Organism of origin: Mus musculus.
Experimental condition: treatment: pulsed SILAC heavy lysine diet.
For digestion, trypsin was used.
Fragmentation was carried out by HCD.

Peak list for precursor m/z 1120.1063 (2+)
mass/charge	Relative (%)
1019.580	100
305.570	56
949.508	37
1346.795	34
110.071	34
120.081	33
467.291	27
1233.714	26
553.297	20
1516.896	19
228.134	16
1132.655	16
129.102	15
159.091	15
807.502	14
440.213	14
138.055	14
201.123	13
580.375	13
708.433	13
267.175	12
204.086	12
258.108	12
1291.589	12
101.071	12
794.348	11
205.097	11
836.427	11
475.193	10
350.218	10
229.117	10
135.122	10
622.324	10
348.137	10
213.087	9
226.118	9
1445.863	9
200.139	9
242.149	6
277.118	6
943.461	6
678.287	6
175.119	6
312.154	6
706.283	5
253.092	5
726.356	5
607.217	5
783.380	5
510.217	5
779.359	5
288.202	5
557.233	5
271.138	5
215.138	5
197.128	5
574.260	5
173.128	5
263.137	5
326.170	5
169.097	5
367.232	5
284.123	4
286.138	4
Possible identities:
1. MSFSNGVAVLTIPDVQISLGGK(+6) (confidence 0.99)
Mass error: -2.0 ppm | Backbone bonds with an ion: 11 of 21 | Taxon: Mus musculus | Precursor neutral mass: 2238.198 Da | Residues the ladder does not order: M1-V7, P13-D14, S18-L19, G20-K22
Fragment ions: 101.071 imm(Q), 120.081 imm(F), 135.122 y1-H2O, 173.128 int. IS-CO, 197.128 int. LT-H2O, 200.139 int. VQ-CO, 201.123 int. IS, 213.087 int. PD, 215.138 int. LT, 228.134 int. VQ, 242.149 int. QI, 267.175 y3, 271.138 int. NGV, 312.154 int. PDV, 326.170 int. IPD, 348.137 b3-H2O, 440.213 int. PDVQ, 467.291 y5, 553.297 int. PDVQI, 580.375 y6, 607.217 b6-NH3, 706.283 b7-NH3, 708.433 y7, 794.348 b8, 807.502 y8, 1019.580 y10, 1132.655 y11, 1233.714 y12, 1346.795 y13, 1445.863 y14, 1516.896 y15